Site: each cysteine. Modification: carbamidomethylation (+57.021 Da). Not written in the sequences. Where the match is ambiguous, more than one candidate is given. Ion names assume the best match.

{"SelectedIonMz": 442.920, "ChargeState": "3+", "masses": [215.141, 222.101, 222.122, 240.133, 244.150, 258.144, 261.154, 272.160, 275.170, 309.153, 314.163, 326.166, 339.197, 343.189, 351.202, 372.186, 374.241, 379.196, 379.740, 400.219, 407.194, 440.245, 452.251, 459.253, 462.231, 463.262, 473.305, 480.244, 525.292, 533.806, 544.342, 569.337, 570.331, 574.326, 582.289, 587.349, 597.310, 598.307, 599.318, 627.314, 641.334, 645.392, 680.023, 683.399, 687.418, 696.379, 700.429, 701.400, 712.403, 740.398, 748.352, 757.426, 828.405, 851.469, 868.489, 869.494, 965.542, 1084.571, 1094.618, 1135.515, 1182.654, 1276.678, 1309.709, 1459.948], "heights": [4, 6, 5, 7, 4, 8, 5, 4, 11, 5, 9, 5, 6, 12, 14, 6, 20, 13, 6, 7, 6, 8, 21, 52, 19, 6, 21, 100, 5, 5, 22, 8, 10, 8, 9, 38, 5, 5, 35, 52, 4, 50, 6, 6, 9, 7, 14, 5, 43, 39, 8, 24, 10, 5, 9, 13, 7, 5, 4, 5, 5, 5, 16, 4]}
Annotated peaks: y2 +NK = 261.154; y4 +PT = 459.253; y5 +K = 587.349; y6 +I = 700.429; b2 +RW = 343.189; b3 +H = 480.244; b4 +F = 627.314; b4 2+ = 314.163; b5 +I = 740.398; b6 +K = 868.489; b7 +P = 965.542; b8 2+ +T = 533.806; y5-H2O = 569.337; y5-NH3 = 570.331; y6-NH3 = 683.399; b2-NH3 = 326.166; b3-H2O = 462.231; b6-NH3 = 851.469; b8-NH3 2+ = 525.292; a3 = 452.251; a4 = 599.318; a5 = 712.403
Proposed sequence: RWHFIKPTNK (prob. 99%)
PTMs: none | Calculated mass: 1325.7357 Da | Intensity explained: 56% | Bonds covered: 7 of 9

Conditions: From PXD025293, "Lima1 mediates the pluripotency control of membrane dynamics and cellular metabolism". The sample under study is from Mus musculus. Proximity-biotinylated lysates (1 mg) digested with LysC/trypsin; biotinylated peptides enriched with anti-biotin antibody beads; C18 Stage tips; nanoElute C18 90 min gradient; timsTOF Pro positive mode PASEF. Experimental condition: treatment: proximity-dependent biotinylation of Lima1 interactors; extract: anti-biotin antibody enrichment of biotinylated peptides. The protein sample was treated with trypsin for digestion. Instrument used: timsTOF Pro. Peaks come from MaxQuant's processed lists, in which most multiply charged fragments are given as 1+.